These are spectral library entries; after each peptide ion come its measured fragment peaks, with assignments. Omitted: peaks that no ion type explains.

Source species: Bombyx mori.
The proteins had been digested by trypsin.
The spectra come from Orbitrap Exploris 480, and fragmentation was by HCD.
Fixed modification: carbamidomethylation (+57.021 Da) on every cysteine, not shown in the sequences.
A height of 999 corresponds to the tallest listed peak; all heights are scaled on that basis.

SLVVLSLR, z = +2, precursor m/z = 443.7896
112.087(17) <imm. R-NH3>
158.093(25) <y1-NH3>
171.149(138) <int. VV-CO>
173.129(999) <a2>
175.119(133) <y1>
185.165(48) <int. LV-CO>
199.144(73) <int. VV>
201.124(523) <b2>
213.160(27) <int. LV>
271.176(43) <y2-NH3>
282.181(13) <b3-H2O>
288.203(24) <y2>
300.192(134) <b3>
358.209(45) <y3-NH3>
375.235(129) <y3>
381.250(11) <b4-H2O>
399.261(20) <b4>
471.294(28) <y4-NH3>
488.320(430) <y4>
587.388(629) <y5>
686.457(613) <y6>
Estimated probability: 99%

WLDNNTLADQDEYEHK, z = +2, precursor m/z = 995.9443
159.092(526) <imm. W>
229.093(67) <int. NN>
230.077(92) <int. DN>
266.161(201) <y2-H2O>
272.176(898) <a2>
284.172(478) <y2>
300.171(228) <b2>
344.120(60) <int. DNN>
395.205(118) <y3-H2O>
413.216(147) <y3>
415.198(136) <b3>
445.169(115) <int. DNNT>
529.242(58) <b4>
576.278(224) <y4>
626.253(94) <b5-NH3>
643.284(68) <b5>
687.311(80) <y5-H2O>
705.322(246) <y5>
727.306(143) <b6-NH3>
744.330(74) <b6>
820.345(207) <y6>
840.388(67) <b7-NH3>
930.391(73) <y7-H2O>
931.387(180) <y7-NH3>
948.408(301) <y7>
987.432(90) <precursor-NH3 2+>
1045.430(82) <y8-H2O>
1063.436(583) <y8>
1116.459(136) <y9-H2O>
1134.472(999) <y9>
1229.538(76) <y10-H2O>
1247.556(558) <y10>
1330.595(64) <y11-H2O>
1348.603(355) <y11>
1445.614(66) <y12-NH3>
1462.648(181) <y12>
1559.668(62) <y13-NH3>
1576.696(137) <y13>
1674.689(138) <y14-NH3>
1691.721(341) <y14>
Estimated probability: 99%